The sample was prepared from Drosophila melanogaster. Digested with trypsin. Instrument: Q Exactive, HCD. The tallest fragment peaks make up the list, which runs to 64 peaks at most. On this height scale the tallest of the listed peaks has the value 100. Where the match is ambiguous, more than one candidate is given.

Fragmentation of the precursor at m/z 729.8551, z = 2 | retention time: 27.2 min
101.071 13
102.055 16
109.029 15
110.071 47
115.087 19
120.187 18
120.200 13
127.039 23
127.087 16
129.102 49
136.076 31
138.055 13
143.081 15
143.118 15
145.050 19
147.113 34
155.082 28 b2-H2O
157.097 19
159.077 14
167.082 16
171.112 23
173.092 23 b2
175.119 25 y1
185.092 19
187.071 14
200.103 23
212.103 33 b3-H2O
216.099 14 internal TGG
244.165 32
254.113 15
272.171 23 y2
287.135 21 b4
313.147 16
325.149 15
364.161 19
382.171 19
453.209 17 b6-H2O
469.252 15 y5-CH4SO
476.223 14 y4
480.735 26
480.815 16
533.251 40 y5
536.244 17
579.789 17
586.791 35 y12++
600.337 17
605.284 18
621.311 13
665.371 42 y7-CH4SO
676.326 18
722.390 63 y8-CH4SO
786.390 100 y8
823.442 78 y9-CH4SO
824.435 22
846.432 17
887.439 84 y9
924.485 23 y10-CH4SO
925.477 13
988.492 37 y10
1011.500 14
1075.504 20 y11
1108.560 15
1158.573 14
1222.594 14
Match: ATGGPSTTGPVGGM[Oxidation]PR
ID confidence: 99%
Mods: oxidation on M14
Chemical formula: C59H99N19O22S
Calculated mass: 1457.6933 Da
Mass error: +1.6 ppm
Explained intensity: 46%
Cleavages seen: 10 of 15
Observed mass: 1457.696 Da